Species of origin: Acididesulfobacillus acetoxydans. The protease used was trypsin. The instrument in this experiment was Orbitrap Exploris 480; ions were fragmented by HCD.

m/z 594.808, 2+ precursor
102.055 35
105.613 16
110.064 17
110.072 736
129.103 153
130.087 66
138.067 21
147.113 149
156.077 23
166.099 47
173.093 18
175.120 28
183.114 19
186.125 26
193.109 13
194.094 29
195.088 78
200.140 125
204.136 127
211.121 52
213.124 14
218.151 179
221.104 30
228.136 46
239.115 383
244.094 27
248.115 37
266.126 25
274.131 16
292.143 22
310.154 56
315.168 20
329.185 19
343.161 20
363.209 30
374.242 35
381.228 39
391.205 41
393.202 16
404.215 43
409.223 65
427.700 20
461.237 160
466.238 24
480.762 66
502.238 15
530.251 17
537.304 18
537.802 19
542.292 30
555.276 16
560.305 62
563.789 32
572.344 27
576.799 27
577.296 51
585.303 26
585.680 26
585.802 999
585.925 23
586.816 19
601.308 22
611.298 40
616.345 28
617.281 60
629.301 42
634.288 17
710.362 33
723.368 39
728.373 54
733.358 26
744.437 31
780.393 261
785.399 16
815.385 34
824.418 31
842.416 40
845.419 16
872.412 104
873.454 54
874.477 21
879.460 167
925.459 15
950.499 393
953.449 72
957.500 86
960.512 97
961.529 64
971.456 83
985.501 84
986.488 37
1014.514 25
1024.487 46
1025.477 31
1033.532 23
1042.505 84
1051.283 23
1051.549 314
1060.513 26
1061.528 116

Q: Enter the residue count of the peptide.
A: Residue count: 12.

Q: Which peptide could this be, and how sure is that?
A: HTAVGYVGGEAK
Assignment confidence: 99%
Alternatives: n/a

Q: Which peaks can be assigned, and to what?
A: {"parent-H2O++": 585.802, "Imm-H": 110.072, "y10": 950.499, "b2": 239.115, "y11": 1051.549, "y8": 780.393, "y2": 218.151, "y9": 879.460, "y5": 461.237, "y1-H2O": 129.103, "y1": 147.113, "y2-H2O": 200.140, "b11": 1042.505, "b10": 971.456, "b10-H2O": 953.449, "y1-NH3": 130.087, "b4": 409.223, "y6": 560.305, "b3": 310.154, "b7": 728.373, "a2": 211.121, "AVG internal": 228.136, "b11-H2O": 1024.487, "y4": 404.215, "b6": 629.301, "b4-H2O": 391.205, "b9": 842.416, "b6-H2O": 611.298, "y7": 723.368, "a4": 381.228, "Imm-E": 102.055, "b7-H2O": 710.362, "b9-H2O": 824.418, "y6-H2O": 542.292, "b2-H2O": 221.104, "GGE internal": 244.094, "b5": 466.238, "y11-H2O": 1033.532, "a6": 601.308, "b3-H2O": 292.143, "VGGE internal": 343.161, "y3-H2O": 329.185, "TA internal": 173.093, "b8++": 393.202, "b8": 785.399}
Looks chimeric with: RQNMSPTGIGK, charge 2, m/z 594.81; its peaks: y2 204.136, y4 374.242, b4 530.251, y6 572.344, b5 617.281, b7 815.385, b8 872.412